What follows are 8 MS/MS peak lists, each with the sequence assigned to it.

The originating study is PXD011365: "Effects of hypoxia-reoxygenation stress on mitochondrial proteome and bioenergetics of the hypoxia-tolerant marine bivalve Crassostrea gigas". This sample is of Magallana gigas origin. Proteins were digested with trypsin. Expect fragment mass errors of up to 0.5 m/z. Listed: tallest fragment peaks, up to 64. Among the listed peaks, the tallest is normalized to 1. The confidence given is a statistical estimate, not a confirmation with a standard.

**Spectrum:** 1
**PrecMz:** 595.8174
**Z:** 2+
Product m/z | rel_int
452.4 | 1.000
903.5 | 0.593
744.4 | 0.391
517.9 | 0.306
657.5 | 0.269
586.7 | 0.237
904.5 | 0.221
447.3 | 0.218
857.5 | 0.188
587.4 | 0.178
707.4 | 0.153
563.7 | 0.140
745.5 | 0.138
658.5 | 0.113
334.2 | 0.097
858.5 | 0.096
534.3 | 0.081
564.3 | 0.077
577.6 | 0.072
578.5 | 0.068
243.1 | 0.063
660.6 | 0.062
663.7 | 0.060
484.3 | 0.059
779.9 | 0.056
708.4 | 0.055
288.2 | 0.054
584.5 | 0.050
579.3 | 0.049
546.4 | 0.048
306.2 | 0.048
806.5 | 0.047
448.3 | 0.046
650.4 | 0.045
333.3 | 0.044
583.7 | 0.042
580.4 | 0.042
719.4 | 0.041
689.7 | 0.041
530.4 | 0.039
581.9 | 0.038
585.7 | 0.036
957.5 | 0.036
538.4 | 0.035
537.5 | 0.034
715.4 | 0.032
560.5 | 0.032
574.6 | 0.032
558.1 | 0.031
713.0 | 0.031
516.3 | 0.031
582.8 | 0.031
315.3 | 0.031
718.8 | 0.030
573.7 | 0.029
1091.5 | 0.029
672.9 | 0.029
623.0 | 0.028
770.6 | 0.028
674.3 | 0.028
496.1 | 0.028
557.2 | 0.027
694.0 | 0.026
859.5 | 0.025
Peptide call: VGMPVGSMVVSK
ID confidence: secure
Modified residues: none; Calculated mass: 1189.6199 Da; Precursor error: +0.3 ppm; Explained intensity: 47%; Backbone bonds with an ion: 7 of 11; From protein: Protein kinase domain-containing protein (A0A8W8K1H9); Organism: Magallana gigas; Precursor neutral mass: 1189.620 Da
Matched peaks:
288.2 b3
315.3 y3-H2O
333.3 y3
452.4 y9(2+)
484.3 b5
517.9 y10(2+)
586.7 parent-H2O(2+)
650.4 y6
707.4 y7
708.4 y7 13C
806.5 y8
858.5 b9
859.5 b9 13C
903.5 y9
904.5 y9 13C
957.5 b10

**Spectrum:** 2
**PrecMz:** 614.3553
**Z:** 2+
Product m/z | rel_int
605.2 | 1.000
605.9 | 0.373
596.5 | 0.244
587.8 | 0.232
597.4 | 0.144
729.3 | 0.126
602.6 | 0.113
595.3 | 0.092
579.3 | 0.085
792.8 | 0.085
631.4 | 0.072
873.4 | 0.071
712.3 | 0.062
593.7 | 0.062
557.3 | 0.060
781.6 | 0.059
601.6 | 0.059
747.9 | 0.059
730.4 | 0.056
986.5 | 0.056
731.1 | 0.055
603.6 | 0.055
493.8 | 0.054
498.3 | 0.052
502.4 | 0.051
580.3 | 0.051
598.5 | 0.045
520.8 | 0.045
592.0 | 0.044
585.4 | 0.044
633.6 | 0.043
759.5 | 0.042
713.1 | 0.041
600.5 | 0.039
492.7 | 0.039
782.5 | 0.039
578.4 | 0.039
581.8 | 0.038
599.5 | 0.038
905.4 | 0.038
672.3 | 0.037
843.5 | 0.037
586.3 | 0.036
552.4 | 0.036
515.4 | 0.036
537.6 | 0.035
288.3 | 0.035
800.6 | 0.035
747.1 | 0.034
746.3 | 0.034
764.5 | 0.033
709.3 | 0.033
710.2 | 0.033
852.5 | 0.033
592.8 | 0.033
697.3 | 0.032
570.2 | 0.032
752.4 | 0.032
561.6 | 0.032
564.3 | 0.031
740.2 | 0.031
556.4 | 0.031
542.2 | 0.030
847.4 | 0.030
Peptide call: QLLNQETLIR
ID confidence: probable
Alternative assignments: QLLNQETIIR - outside chance
The I/L forms fit the peaks equally well.
Modified residues: none; Calculated mass: 1226.6983 Da; Precursor error: -1.8 ppm; Explained intensity: 29%; Backbone bonds with an ion: 5 of 9; Precursor neutral mass: 1226.696 Da
Matched peaks (best match):
288.3 y2
502.4 y4
579.3 b5-H2O
605.2 parent-H2O(2+)
631.4 y5
709.3 b6-NH3
759.5 y6
873.4 y7

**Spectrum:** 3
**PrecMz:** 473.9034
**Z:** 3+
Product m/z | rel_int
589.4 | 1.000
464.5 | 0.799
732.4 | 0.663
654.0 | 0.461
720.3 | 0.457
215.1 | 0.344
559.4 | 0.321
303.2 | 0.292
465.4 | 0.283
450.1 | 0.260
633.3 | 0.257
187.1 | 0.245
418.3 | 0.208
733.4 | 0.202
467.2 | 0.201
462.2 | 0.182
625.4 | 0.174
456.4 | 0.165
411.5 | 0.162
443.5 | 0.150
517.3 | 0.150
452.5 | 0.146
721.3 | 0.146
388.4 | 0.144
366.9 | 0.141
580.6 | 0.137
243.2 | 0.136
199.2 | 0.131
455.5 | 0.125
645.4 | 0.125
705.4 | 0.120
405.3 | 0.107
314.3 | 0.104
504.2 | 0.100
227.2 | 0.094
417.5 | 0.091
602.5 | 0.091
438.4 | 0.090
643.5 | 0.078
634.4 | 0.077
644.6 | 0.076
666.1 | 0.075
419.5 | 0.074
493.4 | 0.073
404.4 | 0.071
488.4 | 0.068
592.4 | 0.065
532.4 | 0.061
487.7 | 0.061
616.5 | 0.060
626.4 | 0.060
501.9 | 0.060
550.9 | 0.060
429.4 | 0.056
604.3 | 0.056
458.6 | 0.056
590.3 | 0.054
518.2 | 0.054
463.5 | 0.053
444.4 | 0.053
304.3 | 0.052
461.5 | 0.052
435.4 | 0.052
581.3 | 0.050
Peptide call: IENRFDQVDQR
ID confidence: secure
Modified residues: none; Calculated mass: 1418.6902 Da; Precursor error: -1.3 ppm; Explained intensity: 33%; Backbone bonds with an ion: 7 of 10; Precursor neutral mass: 1418.688 Da
Matched peaks:
215.1 a2
243.2 b2
303.2 y2
388.4 b6(2+)
418.3 y3
452.5 b7(2+)
501.9 b8(2+)
517.3 y4
518.2 y4 13C
532.4 y8(2+)
559.4 b9(2+)
589.4 y9(2+)
645.4 y5
654.0 y10(2+)

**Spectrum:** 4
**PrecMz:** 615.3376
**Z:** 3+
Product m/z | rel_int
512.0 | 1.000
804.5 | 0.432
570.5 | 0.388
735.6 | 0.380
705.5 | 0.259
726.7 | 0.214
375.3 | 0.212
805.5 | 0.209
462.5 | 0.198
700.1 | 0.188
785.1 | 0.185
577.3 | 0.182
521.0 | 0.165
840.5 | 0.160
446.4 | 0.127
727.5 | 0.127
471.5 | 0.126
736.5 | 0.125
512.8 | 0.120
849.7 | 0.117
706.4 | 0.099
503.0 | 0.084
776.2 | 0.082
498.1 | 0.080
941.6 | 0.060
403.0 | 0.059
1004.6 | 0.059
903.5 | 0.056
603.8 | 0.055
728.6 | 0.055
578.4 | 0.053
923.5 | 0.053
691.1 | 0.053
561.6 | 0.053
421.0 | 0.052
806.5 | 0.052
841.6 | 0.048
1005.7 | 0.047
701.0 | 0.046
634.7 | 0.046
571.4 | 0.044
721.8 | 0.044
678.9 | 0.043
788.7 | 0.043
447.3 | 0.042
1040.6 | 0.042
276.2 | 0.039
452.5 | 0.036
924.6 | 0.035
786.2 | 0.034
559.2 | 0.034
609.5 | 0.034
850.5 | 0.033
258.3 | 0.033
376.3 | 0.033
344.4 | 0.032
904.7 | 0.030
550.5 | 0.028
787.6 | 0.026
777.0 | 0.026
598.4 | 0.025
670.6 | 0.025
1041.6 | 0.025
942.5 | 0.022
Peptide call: HIFSELLTVVQMAVEK
ID confidence: secure
Modified residues: none; Calculated mass: 1842.9914 Da; Precursor error: -0.2 ppm; Explained intensity: 79%; Backbone bonds with an ion: 9 of 15; Precursor neutral mass: 1842.991 Da
Matched peaks:
258.3 y2-H2O
276.2 y2
375.3 y3
376.3 y3 13C
446.4 y4
447.3 y4 13C
452.5 y8(2+)
462.5 b8-H2O(2+)
471.5 b8(2+)
503.0 y9(2+)
512.0 b9-H2O(2+)
521.0 b9(2+)
570.5 b10(2+)
577.3 y5
578.4 y5 13C
700.1 b12(2+)
705.5 y6
706.4 y6 13C
726.7 b13-H2O(2+)
735.6 b13(2+)
776.2 b14-H2O(2+)
785.1 b14(2+)
804.5 y7
805.5 y7 13C
840.5 b7
841.6 b7 13C
849.7 b15(2+)
903.5 y8
904.7 y8 13C
941.6 b8
942.5 b8 13C
1004.6 y9
1005.7 y9 13C
1040.6 b9
1041.6 b9 13C

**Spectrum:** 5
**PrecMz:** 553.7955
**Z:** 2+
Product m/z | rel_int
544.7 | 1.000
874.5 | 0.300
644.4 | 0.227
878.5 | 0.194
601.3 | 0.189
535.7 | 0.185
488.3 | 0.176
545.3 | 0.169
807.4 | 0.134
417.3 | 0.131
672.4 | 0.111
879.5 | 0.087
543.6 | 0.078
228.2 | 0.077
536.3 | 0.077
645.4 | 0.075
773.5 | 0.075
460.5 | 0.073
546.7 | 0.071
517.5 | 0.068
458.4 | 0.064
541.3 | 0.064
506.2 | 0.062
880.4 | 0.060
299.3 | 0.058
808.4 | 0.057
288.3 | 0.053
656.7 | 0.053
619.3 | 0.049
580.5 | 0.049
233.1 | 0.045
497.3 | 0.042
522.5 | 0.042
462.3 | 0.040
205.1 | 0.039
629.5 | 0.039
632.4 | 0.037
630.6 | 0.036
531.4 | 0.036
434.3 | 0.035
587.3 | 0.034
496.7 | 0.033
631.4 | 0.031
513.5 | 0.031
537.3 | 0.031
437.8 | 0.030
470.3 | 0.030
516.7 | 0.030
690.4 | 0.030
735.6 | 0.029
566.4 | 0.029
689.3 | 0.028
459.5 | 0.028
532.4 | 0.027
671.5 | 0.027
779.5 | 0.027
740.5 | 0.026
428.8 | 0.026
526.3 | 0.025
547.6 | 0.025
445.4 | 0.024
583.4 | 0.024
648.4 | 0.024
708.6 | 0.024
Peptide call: TMTTALAELR
ID confidence: secure
Modified residues: none; Calculated mass: 1105.5801 Da; Precursor error: -3.3 ppm; Explained intensity: 45%; Backbone bonds with an ion: 7 of 9; Precursor neutral mass: 1105.576 Da
Matched peaks:
205.1 a2
233.1 b2
288.3 y2
417.3 y3
488.3 y4
506.2 b5
544.7 parent-H2O(2+)
583.4 y5-H2O
601.3 y5
619.3 b6
672.4 y6
690.4 b7
773.5 y7
874.5 y8

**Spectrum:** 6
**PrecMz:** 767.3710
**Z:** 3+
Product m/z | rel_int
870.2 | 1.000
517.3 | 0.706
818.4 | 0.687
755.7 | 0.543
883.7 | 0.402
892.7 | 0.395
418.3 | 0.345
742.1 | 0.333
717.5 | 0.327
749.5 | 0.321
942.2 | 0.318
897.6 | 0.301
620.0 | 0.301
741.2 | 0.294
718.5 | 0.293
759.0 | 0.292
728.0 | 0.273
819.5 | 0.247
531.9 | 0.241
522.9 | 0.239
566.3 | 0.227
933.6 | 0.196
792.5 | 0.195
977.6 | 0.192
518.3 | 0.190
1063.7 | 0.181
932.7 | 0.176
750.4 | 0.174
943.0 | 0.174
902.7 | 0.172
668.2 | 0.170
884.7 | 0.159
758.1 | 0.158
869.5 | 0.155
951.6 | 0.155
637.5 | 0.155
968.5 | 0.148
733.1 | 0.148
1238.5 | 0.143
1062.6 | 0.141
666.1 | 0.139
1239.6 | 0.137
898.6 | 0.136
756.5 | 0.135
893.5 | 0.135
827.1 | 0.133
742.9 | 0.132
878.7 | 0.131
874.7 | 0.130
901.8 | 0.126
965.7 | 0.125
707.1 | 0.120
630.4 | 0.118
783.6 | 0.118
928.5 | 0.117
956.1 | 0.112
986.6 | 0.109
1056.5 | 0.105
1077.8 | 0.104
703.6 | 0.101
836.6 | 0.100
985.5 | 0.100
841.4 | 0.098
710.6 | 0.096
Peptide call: YPYFHGETENPFTSLVAATR
ID confidence: secure
Modified residues: none; Calculated mass: 2299.0909 Da; Precursor error: +0.1 ppm; Explained intensity: 42%; Backbone bonds with an ion: 9 of 19; Precursor neutral mass: 2299.091 Da
Matched peaks:
418.3 y4
517.3 y5
518.3 y5 13C
531.9 y10(2+)
620.0 b10(2+)
630.4 y6
668.2 b11(2+)
717.5 y7
742.1 b12(2+)
792.5 b13(2+)
818.4 y8
819.5 y8 13C
883.7 b15-H2O(2+)
892.7 b15(2+)
942.2 b16(2+)
965.7 y9
977.6 b17(2+)
1062.6 y10
1063.7 b19(2+)
1238.5 b10
1239.6 b10 13C

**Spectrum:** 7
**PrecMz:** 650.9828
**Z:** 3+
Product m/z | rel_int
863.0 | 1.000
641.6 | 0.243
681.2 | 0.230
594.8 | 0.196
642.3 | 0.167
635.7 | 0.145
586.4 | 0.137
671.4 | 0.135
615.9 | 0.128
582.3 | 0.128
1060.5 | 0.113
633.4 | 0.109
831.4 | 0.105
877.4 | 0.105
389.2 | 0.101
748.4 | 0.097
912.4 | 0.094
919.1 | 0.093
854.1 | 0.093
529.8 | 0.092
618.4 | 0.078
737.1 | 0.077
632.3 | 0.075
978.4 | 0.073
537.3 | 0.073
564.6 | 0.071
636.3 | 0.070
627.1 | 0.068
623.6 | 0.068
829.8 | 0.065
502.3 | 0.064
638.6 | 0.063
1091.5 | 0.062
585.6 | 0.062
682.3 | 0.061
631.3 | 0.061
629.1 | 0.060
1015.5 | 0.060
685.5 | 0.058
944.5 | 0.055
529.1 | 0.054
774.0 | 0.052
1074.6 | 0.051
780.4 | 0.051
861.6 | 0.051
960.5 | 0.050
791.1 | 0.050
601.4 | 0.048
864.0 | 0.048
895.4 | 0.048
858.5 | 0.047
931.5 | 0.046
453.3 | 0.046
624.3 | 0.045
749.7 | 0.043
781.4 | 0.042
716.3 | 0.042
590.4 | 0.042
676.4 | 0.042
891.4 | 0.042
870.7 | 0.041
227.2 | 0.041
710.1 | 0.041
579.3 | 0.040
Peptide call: ILGSFTHDNADVVEMFR
ID confidence: secure
Modified residues: none; Calculated mass: 1949.9305 Da; Precursor error: -2.0 ppm; Explained intensity: 37%; Backbone bonds with an ion: 7 of 16; From protein: PDZ domain-containing protein (A0A8W8IJB2); Organism: Magallana gigas; Precursor neutral mass: 1949.927 Da
Matched peaks:
453.3 y3
582.3 y4
586.4 b11(2+)
601.4 b6-H2O
635.7 b12(2+)
681.2 y5
682.3 y5 13C
685.5 b13(2+)
780.4 y6
791.1 y13(2+)
854.1 y15-H2O(2+)
863.0 y15(2+)
877.4 y7-H2O
895.4 y7

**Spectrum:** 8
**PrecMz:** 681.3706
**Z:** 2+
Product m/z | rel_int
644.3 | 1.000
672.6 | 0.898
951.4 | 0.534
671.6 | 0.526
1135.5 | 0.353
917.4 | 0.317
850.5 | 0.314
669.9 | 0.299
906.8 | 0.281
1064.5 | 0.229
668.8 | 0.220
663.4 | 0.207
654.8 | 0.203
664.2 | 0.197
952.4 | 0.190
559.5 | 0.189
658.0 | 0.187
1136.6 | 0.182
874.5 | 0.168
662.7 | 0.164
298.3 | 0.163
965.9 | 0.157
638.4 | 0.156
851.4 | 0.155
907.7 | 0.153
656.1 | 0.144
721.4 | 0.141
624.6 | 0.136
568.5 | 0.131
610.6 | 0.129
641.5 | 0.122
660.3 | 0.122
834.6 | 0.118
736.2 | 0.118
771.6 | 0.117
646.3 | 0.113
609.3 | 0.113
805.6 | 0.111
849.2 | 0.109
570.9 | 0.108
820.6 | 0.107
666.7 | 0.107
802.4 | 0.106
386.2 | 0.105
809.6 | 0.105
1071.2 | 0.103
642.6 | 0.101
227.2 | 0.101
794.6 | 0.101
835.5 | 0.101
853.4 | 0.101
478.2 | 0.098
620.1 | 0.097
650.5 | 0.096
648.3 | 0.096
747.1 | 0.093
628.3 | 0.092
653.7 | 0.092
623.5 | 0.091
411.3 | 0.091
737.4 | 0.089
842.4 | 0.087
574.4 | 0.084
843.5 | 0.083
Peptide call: LLALTEENSMLK
ID confidence: secure
Modified residues: none; Calculated mass: 1360.7272 Da; Precursor error: -0.4 ppm; Explained intensity: 31%; Backbone bonds with an ion: 6 of 11; Precursor neutral mass: 1360.727 Da
Matched peaks:
227.2 b2
298.3 b3
411.3 b4
478.2 y4
568.5 y10(2+)
672.6 parent-H2O(2+)
721.4 y6
850.5 y7
851.4 y7 13C
951.4 y8
952.4 y8 13C
1064.5 y9
1135.5 y10
1136.6 y10 13C